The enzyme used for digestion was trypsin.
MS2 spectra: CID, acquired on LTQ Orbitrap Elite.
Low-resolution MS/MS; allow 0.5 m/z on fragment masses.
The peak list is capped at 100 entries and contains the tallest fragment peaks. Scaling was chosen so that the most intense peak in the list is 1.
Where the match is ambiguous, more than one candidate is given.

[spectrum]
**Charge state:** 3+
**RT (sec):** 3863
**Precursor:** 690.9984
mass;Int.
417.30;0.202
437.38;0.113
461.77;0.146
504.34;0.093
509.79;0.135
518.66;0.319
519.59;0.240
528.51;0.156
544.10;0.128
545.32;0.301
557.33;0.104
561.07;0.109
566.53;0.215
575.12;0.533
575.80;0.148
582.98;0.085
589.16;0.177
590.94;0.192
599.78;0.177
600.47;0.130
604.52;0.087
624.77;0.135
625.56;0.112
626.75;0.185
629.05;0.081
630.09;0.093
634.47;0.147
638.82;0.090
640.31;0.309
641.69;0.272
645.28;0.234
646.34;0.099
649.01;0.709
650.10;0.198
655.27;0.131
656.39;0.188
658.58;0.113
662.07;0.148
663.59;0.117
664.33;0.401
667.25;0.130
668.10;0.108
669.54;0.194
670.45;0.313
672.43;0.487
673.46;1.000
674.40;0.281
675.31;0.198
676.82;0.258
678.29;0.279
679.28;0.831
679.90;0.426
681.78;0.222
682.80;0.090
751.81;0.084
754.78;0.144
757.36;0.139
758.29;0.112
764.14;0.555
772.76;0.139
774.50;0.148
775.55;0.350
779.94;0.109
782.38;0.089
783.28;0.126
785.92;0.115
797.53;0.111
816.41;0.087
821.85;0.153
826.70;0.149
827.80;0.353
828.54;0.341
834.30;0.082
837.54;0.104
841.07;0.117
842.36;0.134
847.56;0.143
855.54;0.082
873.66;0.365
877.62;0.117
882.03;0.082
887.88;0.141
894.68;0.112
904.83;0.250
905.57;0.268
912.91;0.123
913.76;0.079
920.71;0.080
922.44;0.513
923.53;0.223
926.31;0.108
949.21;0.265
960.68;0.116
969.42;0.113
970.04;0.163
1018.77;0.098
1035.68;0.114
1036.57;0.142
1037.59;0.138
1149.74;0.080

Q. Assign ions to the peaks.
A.
ion	m/z
y4	417.30
y5	545.32
y6	674.40
y7	775.55
y8	922.44
y8++	461.77
b6	774.50
b8	1036.57
b9	1149.74
b9++	575.12
b10++	649.01
b12++	764.14
b13++	827.80
b16++	949.21
y6-H2O	656.39
b7-H2O	855.54
y9++ or b8++	518.66
y8 isotope	923.53

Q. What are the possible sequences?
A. {"EHHIAWVYLM(+15.99)TEQGGQR": "99%"}

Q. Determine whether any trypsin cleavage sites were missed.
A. Missed sites: 0.

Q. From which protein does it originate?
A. Desulfoferrodoxin (dfx, A0A9X8RHC9), residues 74 to 90 (not unique: other genes encoding it, 1).

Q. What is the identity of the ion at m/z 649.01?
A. The peak at m/z 649.01 is the ion b10++, which here means the first 10 residues (EHHIAWVYLM), charge 2+.